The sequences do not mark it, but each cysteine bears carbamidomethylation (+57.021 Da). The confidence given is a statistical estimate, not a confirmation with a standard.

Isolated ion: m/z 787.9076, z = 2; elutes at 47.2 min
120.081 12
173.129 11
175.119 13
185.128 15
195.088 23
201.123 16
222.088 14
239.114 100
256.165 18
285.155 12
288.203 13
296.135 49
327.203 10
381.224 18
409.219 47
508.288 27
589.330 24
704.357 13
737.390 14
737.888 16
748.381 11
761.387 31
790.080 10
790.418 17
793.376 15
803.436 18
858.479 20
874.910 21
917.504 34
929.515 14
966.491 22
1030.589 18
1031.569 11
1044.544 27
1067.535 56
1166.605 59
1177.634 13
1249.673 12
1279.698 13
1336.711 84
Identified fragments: 175.119 y1+ +R; 288.203 y2+ +I; 589.330 y5+ +ATE; 704.357 y6+ +D; 966.491 y8+ +YV; 1067.535 y9+ +T; 1166.605 y10+ +V; 1279.698 y11+ +I; 1336.711 y12+ +G; 737.390 y13++ +H; 239.114 b2+ +TH; 296.135 b3+ +G; 409.219 b4+ +I; 508.288 b5+ +V; 381.224 a4+; 173.129 int. VT-CO; 195.088 int. HG; 201.123 int. VT; 737.888 y13++ isotope
Hits:
#1 THGIVTYVDATEIR (90%)
Error: -5.9 ppm
Matched intensity: 64%
Backbone bonds with an ion: 10 of 13
Protein match: DNA-directed RNA polymerase subunit beta (rpoB, P77965)
Precursor neutral mass: 1573.801 Da
Order not fixed by the main ion series: Y7-V8, A10-E12
Another precursor seems to contribute: IAAAAM[Oxidation]INANSATIVK (2+, m/z 787.93): 185.128 b2+; 256.165 b3+; 327.203 b4+; 917.504 y9+; 1030.589 y10+

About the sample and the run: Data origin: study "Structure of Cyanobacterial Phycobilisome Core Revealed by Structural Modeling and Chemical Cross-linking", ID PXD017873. The sample under study is from Synechocystis sp. PCC 6803 substr. GT-S. The study aims to model the structure of the cyanobacterial phycobilisome core and its coupling to the photosystems. Isolated phycobilisome core preparations were cross-linked with an isotope-coded cross-linker, and the cross-links were identified by mass spectrometry. The cross-link restraints were combined with homology modeling. Conditions of this sample: treatment: BS3 chemical cross-linking. Protease: trypsin. MS/MS acquired on Q Exactive HF.